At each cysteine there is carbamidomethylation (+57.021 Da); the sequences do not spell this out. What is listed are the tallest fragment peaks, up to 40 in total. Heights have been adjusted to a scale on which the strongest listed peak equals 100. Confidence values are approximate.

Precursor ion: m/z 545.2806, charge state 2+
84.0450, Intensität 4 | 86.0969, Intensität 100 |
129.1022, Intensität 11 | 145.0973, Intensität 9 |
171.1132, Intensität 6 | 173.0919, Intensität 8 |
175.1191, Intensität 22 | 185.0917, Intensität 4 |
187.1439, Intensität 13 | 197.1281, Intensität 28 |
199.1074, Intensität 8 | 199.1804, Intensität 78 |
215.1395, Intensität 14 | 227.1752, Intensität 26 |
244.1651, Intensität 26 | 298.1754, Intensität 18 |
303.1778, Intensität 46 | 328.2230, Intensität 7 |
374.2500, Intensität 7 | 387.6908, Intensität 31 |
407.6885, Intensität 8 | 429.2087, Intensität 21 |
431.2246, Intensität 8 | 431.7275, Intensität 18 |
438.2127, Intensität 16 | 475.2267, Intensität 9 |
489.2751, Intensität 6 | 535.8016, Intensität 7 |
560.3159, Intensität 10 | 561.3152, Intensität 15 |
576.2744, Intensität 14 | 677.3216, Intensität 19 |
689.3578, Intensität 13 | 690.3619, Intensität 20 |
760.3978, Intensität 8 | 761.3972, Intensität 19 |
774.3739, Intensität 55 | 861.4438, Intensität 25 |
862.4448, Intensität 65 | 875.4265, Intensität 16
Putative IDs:
#1 LTTPTTGDQR (high)
Modifications: none; Formula: C44H76N14O18; Theoretical neutral mass: 1088.5462 Da; Precursor error: +0.4 ppm; Cleavages seen: 7 of 9; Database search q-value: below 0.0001; Observed mass: 1088.547 Da; Stretches of unproven order: L1-T2, G7-D8
What each peak is: 84.0450 Q-NH3 immonium, 86.0969 L/I immonium, 171.1132 internal-TP-CO, 175.1191 y1, 187.1439 a2, 197.1281 b2-H2O, 199.1074 internal-TP, 215.1395 b2, 298.1754 b3-H2O, 303.1778 y2, 387.6908 y7++, 429.2087 y8-H2O++, 438.2127 y8++, 475.2267 y4, 576.2744 y5, 677.3216 y6, 774.3739 y7, 875.4265 y8

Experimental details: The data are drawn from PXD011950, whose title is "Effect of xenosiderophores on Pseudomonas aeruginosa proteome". Biological source: Pseudomonas aeruginosa PAO1. Experimental condition: strain: PAO1; material: cell lysate; medium: iron-starvation medium. Digestion enzyme: trypsin. The experiment used Q Exactive as its mass spectrometer.